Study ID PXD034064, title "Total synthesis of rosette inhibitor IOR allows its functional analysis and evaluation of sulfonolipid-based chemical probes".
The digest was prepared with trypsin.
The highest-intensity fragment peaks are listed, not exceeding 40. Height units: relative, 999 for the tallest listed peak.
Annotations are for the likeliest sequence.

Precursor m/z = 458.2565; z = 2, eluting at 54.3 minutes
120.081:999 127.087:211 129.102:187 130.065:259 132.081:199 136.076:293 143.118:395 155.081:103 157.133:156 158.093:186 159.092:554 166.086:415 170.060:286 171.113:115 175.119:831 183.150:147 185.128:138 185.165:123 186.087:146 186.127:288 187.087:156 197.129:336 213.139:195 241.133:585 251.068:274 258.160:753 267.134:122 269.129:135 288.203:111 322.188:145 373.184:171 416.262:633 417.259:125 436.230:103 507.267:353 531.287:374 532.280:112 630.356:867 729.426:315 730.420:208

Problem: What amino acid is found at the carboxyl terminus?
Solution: Arginine, R.

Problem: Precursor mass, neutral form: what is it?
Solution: Applying (m/z − 1.00728) × 2 yields 914.498 Da.

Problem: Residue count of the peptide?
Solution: Number of residues: 8.

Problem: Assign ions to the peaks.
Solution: 175.119 (y1+), 416.262 (y4+), 531.287 (y5+), 630.356 (y6+), 729.426 (y7+), 158.093 (y1-NH3+), 258.160 (a2+), 159.092 (imm(W))

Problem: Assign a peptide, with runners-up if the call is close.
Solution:
#1 WVVDVAAR (prob. 99%)

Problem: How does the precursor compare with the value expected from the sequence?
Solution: That is an error of +1.1 ppm, since the calculated m/z is 458.2560.